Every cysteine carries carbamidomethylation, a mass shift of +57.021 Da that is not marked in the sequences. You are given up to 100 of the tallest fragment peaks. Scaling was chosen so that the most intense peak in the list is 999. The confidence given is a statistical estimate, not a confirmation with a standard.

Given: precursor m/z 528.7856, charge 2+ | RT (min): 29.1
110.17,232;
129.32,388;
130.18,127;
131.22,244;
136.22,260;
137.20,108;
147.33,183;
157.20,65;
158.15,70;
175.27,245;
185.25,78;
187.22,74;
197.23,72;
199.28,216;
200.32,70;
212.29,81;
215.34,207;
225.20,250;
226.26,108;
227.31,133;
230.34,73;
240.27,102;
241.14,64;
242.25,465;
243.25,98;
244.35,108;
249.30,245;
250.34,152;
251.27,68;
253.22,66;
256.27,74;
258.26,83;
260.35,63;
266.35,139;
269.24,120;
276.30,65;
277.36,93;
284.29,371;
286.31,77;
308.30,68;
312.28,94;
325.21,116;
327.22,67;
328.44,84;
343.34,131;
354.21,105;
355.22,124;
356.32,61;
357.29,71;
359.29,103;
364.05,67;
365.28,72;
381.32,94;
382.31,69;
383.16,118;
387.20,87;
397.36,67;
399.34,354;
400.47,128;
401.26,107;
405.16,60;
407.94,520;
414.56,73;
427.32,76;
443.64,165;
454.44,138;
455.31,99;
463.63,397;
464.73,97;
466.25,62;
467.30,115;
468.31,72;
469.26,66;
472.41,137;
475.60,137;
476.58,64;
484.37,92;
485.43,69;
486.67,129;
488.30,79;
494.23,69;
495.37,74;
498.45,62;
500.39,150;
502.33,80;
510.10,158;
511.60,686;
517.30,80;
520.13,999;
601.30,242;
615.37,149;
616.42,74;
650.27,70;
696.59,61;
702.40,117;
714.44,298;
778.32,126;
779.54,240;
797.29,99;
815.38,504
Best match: IQTLTTDHK
Confidence in the match: 99%
Modified residues: none
Chemical formula: C45H77N13O16
Calculated mass: 1055.5611 Da
Error: -4.2 ppm
Cleavages seen: 8 of 8
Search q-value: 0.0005
Protein match: 1-phosphatidylinositol 4,5-bisphosphate phosphodiesterase (Plcb4, Q91UZ1)
Neutral mass: 1055.557 Da
Residues the ladder does not order: none
Annotated peaks: immonium H = 110.17; y1 = 147.33; b2-NH3 = 225.20; b2 = 242.25; y2 = 284.29; b3-H2O = 325.21; b3 = 343.34; y3-H2O = 381.32; y3 = 399.34; y3 iso1 = 400.47; y8²⁺ = 472.41; y4 = 500.39; precursor-H2O²⁺ = 520.13; y5 = 601.30; y6 = 714.44; y7 = 815.38

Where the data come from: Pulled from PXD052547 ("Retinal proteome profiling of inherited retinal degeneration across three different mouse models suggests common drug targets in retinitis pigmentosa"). Taxonomy: Mus musculus. The study profiles the retinal proteome of three inherited retinal degeneration mouse models (rd10, RhoP23H/WT and Rpe65 knockout) against age- and sex-matched wild-type mice to find shared disease pathways and drug targets in retinitis pigmentosa. Cohorts were raised at two institutions and measured in three facilities with data-dependent or data-independent acquisition. The runs here are P23H heterozygous retinas from one data-dependent acquisition cohort. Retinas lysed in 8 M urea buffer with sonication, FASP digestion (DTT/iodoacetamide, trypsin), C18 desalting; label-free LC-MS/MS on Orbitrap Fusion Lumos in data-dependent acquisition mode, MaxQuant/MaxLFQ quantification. The sample: material: retina; genotype: RhoP23H/WT heterozygous; health: retinitis pigmentosa model (autosomal dominant). Digestion: trypsin. Instrument and fragmentation method: Orbitrap Fusion Lumos, HCD. Low-resolution MS/MS; allow 0.5 m/z on fragment masses.